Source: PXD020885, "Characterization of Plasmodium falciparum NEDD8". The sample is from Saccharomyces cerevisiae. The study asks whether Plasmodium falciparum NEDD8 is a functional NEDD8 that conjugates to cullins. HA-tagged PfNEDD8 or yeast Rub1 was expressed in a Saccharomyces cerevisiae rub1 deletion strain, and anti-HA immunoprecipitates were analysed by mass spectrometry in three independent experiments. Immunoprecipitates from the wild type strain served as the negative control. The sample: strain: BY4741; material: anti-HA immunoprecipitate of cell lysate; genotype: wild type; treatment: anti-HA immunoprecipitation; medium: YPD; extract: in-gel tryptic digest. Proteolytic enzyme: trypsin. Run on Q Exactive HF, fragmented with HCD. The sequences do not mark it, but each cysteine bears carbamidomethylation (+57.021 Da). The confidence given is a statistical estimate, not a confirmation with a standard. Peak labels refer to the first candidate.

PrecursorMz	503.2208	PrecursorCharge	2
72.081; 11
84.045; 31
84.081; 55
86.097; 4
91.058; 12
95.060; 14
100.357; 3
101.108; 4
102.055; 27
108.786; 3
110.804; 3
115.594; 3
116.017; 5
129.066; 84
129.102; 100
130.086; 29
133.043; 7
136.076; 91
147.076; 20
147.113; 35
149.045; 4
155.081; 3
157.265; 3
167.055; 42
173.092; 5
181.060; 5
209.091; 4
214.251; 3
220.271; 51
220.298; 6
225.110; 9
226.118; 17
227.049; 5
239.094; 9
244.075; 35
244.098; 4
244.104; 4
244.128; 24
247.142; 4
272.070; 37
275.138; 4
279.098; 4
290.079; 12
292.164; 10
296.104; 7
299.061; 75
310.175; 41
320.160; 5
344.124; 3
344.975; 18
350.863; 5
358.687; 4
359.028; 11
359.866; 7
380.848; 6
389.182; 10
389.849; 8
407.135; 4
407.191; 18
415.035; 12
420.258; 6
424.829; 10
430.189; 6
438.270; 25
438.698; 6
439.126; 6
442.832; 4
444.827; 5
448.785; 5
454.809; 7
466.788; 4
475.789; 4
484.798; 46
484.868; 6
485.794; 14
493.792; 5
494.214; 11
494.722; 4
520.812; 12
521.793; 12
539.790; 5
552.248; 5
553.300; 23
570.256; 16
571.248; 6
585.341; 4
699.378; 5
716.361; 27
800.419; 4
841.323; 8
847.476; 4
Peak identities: 147.113 is y1; 310.175 is y2; 438.270 is y3; 553.300 is y4; 716.361 is y5; 358.687 is y5 2+; 438.698 is y6 2+; 290.079 is b2; 129.102 is y1-H2O; 130.086 is y1-NH3; 292.164 is y2-H2O; 420.258 is y3-H2O; 430.189 is y6-NH3 2+; 272.070 is b2-H2O; 841.323 is b6-H2O; 102.055 is a1; 494.214 is p-H2O 2+; 407.191 is int YDK; 439.126 is int CYD; 570.256 is int YDKY; 84.045 is E-H2O immonium; 84.081 is K-NH3 immonium; 101.108 is K immonium; 133.043 is C(cam) immonium; 136.076 is Y immonium
Peptide call: ECYDKYK [0.99]
Mods: only the fixed ones; Formula: C44H64N10O15S; Monoisotopic mass: 1004.4273 Da; Error: -0.3 ppm; Cleavages seen: 6 of 6; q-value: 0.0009; From protein: Tryptophan--tRNA ligase, cytoplasmic (WRS1, Q12109); Location: 361-367; Order taken from the database: none